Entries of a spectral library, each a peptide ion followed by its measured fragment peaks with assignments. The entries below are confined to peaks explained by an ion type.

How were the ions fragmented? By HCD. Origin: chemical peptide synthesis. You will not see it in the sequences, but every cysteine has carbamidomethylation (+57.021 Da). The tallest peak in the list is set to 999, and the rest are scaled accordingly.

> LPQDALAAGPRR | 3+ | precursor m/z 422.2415
112.087	82	immonium R-NH3
157.133	95	internal AL-CO
175.119	355	y1+
183.149	81	a2+
185.128	85	internal AL
187.071	61	internal DA
198.124	116	internal PQ-CO
211.144	40	b2+
226.119	170	internal PQ
243.151	47	y4++
244.093	112	internal QD
278.669	78	y5++
300.155	90	internal DAL
314.188	192	y6++
315.129	167	internal QDA
341.145	149	internal PQD
370.730	176	y7++
382.217	47	internal AGPR
384.547	85	y11+++
406.248	999	y8++
411.246	75	y3-NH3+
412.184	117	internal PQDA
455.251	50	y9-NH3++
463.762	725	y9++
468.267	251	y4-NH3+
485.294	101	y4+
518.785	201	y10-H2O++
519.279	774	y10-NH3++
527.791	779	y10++
539.305	309	y5-NH3+
556.331	138	y5+
576.317	191	y11++
610.342	382	y6-NH3+
627.368	189	y6+
723.427	71	y7-NH3+
740.451	59	y7+
794.463	60	y8-NH3+
811.492	50	y8+
909.489	65	y9-NH3+
926.511	41	y9+
P(correct): 0.99

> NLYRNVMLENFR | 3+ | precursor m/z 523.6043
104.053	14	immonium M
120.081	18	immonium F
136.076	18	immonium Y
175.119	30	y1+
200.139	342	a2+
215.139	13	internal LE-CO
225.124	14	internal LE-H2O
228.134	93	b2+
243.133	17	internal LE
322.188	19	y2+
331.174	29	b5++
339.682	44	y5++
372.196	28	b6-NH3++
380.708	83	b6++
391.201	14	b3+
405.203	19	y6++
436.229	138	y3+
517.602	20	p-H2O+++
517.932	33	p-NH3+++
533.282	26	internal YRNV
547.258	21	y4-H2O+
565.272	335	y4+
589.808	66	y9++
644.313	41	b5-NH3+
660.345	14	y5-H2O+
661.341	135	b5+
662.830	46	y10-NH3++
671.340	999	y10++
678.356	590	y5+
727.882	97	y11++
732.416	31	a6+
743.383	53	b6-NH3+
760.410	224	b6+
809.397	173	y6+
874.421	22	b7-NH3+
891.451	103	b7+
P(correct): 0.99

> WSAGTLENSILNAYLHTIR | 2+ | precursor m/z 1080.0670
175.118	101	y1+
288.203	45	y2+
389.250	105	y3+
526.310	173	y4+
598.300	60	b6-H2O+
639.394	134	y5+
727.344	41	b7-H2O+
745.351	47	b7+
802.456	121	y6+
873.494	86	y7+
907.989	135	y16++
943.508	136	y17++
944.008	224	y17++ isotope
987.022	45	y18++
987.532	211	y8+
1059.504	54	b10+
1071.064	448	p-H2O++
1071.558	999	p-NH3++
1100.621	293	y9+
1213.708	100	y10+
1300.732	131	y11+
1414.771	129	y12+
1543.828	116	y13+
1770.869	40	b16+
P(correct): 0.99

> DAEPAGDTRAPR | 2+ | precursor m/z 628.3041
112.087	15	immonium R-NH3
141.102	11	internal PA-CO
159.076	52	a2+
169.097	26	internal PA
175.119	44	y1+
187.071	149	b2+
255.145	13	y2-NH3+
272.171	42	y2+
316.113	55	b3+
341.145	88	internal PAGD
343.208	59	y3+
358.196	14	y6++
386.707	15	y7++
461.746	29	y9-H2O++
462.238	276	y9-NH3++
470.751	998	y9++
526.267	28	y10-H2O++
535.274	87	y10++
561.786	18	y11-H2O++
570.791	999	y11++
583.329	39	y5-NH3+
600.357	143	y5+
619.299	113	p-H2O++
619.795	187	p-NH3++
656.255	26	b7+
698.357	15	y6-NH3+
755.378	59	y7-NH3+
772.405	17	y7+
826.415	53	y8-NH3+
843.444	11	y8+
913.400	25	b9+
922.481	34	y9-H2O+
923.469	166	y9-NH3+
940.493	93	y9+
984.440	24	b10+
P(correct): 0.99

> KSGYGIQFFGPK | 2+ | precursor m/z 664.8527
120.081	268	immonium F
129.102	983	y1-H2O+
136.076	208	immonium Y
147.113	213	y1+
216.133	143	b2+
226.153	127	y2-H2O+
244.166	392	y2+
301.187	229	y3+
436.212	65	b4+
448.252	105	y4+
557.298	101	y10++
595.318	147	y5+
606.319	104	b6+
655.847	720	p-H2O++
656.342	999	p-NH3++
723.383	158	y6+
836.455	61	y7+
893.494	248	y8+
1028.526	92	b9+
1056.541	111	y9+
1067.525	64	b10-H2O+
1085.544	202	b10+
1113.569	374	y10+
1200.604	725	y11+
P(correct): 0.99